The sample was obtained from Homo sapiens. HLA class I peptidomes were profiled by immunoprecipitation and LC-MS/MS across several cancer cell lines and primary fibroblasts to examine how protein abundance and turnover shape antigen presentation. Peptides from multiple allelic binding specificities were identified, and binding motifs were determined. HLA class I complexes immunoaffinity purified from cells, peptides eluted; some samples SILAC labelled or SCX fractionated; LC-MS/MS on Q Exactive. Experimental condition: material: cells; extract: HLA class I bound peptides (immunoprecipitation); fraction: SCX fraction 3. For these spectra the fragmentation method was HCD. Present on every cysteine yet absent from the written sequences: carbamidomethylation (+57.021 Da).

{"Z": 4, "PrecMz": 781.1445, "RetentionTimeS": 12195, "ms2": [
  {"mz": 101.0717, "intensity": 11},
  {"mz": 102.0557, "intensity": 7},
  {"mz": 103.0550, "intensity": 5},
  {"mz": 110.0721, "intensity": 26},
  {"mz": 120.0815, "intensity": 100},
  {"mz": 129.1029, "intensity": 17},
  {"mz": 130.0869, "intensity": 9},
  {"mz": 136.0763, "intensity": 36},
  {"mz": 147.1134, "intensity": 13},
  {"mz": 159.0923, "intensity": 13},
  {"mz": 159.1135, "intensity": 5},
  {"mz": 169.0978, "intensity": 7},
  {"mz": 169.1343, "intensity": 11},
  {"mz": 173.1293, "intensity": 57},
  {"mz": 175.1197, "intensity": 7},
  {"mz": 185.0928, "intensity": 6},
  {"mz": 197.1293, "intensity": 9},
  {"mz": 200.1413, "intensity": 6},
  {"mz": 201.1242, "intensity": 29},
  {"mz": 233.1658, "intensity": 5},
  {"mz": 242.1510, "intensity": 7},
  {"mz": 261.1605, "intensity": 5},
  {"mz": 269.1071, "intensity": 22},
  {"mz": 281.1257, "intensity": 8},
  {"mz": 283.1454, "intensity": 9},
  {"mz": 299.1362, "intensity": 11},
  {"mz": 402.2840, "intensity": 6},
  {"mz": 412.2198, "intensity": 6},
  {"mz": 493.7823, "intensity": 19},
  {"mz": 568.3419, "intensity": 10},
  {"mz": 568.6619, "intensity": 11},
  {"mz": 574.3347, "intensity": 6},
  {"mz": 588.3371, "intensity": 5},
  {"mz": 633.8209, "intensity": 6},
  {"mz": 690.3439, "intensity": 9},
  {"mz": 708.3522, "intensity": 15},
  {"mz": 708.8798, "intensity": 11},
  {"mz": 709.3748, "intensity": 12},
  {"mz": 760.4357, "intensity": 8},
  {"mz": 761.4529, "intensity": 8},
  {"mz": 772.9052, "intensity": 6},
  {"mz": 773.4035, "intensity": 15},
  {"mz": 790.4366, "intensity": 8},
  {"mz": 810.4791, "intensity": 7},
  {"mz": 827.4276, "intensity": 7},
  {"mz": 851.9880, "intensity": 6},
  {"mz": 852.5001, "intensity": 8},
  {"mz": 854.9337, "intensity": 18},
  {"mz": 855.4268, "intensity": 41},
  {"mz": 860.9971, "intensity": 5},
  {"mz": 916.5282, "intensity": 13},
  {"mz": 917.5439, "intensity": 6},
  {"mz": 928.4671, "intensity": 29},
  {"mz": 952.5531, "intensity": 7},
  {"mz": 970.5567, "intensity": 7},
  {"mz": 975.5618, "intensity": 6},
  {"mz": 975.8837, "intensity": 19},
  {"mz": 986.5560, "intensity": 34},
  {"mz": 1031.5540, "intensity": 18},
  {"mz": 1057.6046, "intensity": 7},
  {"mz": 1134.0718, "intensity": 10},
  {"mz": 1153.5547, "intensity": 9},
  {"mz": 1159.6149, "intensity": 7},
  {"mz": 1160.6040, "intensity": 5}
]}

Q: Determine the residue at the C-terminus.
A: K = lysine.

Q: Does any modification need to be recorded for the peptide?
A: Yep: deamidation on N20.

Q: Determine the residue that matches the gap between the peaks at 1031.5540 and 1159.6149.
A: Measured gap 128.0609 versus residue mass 128.0586: a match to glutamine (Q).

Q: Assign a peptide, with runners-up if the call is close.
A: MHPALSAFPSNIFYEGSLQN[Deamidated]GVTAADRVK, near certain, 99%

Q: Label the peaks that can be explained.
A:
- y1, 147.1134
- y3, 402.2840
- y7, 760.4357
- y9, 916.5282
- y10, 1031.5540
- y11, 1159.6149
- y14(2+), 708.8798
- y15(2+), 773.4035
- y16(2+), 854.9337
- y17(2+), 928.4671
- y21(2+), 1134.0718
- b2, 269.1071
- b7, 708.3522
- b8, 855.4268
- b11, 1153.5547
- b12(2+), 633.8209
- y1-H2O, 129.1029
- y1-NH3, 130.0869
- b7-H2O, 690.3439
- a8, 827.4276
- int PA, 169.0978
- int LS-CO, 173.1293
- int PS, 185.0928
- int LS, 201.1242
- int IF-CO, 233.1658
- int LQ, 242.1510
- int IF, 261.1605
- int PSN-H2O, 281.1257
- int PSN, 299.1362
- int PSNI, 412.2198
- immonium Q, 101.0717
- immonium E, 102.0557
- immonium H, 110.0721
- immonium F, 120.0815
- immonium Y, 136.0763

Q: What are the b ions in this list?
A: b2, b7, b8, b11 and b12.

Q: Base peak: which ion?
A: That's immonium F at m/z 120.0815, in other words the immonium ion of phenylalanine.